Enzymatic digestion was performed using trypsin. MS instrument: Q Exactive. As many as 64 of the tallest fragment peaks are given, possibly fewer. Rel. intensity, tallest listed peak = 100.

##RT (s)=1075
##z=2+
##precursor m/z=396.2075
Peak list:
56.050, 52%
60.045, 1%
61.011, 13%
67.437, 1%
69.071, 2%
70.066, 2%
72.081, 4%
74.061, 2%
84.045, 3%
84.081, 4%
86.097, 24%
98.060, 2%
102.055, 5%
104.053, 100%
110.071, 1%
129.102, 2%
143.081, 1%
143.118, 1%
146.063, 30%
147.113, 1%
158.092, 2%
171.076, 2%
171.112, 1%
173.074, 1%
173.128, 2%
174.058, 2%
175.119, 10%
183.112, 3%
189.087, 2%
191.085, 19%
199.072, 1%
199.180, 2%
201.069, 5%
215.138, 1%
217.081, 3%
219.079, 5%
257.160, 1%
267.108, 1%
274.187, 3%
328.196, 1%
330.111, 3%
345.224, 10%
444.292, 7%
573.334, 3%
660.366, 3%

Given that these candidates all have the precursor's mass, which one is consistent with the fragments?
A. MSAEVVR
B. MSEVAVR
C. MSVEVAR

Answer: B (MSEVAVR).

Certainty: firm
Interpreted peaks: y1 175.119; y2 274.187; y3 345.224; y4 444.292; y5 573.334; y6 660.366; b2 219.079; y1-NH3 158.092; y2-NH3 257.160; y3-NH3 328.196; b2-H2O 201.069; b3-H2O 330.111; a2 191.085; VA-CO internal 143.118; VA internal 171.112; SE-CO internal 189.087; SE-H2O internal 199.072; SE internal 217.081; imm S 60.045; imm V 72.081; imm E-H2O 84.045; imm E 102.055; imm M 104.053